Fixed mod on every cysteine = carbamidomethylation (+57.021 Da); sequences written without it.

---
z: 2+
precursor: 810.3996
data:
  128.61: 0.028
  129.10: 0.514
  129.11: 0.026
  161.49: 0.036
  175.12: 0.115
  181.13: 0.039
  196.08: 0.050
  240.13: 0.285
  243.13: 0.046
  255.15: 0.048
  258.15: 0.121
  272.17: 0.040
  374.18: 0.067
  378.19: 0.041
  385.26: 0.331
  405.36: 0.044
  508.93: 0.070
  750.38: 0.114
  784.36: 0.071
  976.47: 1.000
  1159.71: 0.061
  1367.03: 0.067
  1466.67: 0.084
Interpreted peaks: 175.12 = y1 +R | 272.17 = y2 +P | 385.26 = y3 +I | 750.38 = y6 +SYD | 976.47 = y8 +PE | 258.15 = b3 +SGL | 255.15 = y2-NH3 | 240.13 = b3-H2O | 243.13 = int LE
Peptide candidates:
- SGLEEKPESYDIPR (90%)
Modified residues: none
Theoretical neutral mass: 1618.7839 Da
Precursor error: +0.5 ppm
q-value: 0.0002
Neutral mass: 1618.785 Da

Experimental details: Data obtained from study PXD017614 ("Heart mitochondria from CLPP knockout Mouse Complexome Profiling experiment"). The sample analysed here came from Mus musculus. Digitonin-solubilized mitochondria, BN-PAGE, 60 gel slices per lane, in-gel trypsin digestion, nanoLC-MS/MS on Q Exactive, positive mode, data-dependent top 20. Digestion was done with trypsin. Note that the instrument was Q Exactive. Fragment peaks have been charge-reduced to 1+ wherever their charge could be determined.